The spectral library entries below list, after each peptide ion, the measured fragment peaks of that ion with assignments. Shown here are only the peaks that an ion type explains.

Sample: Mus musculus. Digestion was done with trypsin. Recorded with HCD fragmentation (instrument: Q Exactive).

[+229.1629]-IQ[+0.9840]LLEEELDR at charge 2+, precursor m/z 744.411
230.170 (999)(cleaved tag)  175.119 (795)(y1)  343.254 (355)(b1)  315.259 (269)(a1)  698.464 (199)(b4)  403.230 (162)(y3)  827.507 (157)(b5)  158.092 (150)(y1-NH3)
532.273 (140)(y4)  956.551 (119)(b6)  661.315 (111)(y5)  1145.569 (108)(y9)  273.119 (96)(y2-NH3)  241.082 (83)(EE-H2O internal)  1085.592 (78)(b7)  102.055 (75)(E immonium)
112.087 (73)(R-NH3 immonium)  259.093 (65)(EE internal)  229.118 (63)(LD internal)  1314.696 (44)(b9 iso1)  386.203 (41)(y3-NH3)  1313.700 (40)(b9)
Posterior probability: 95%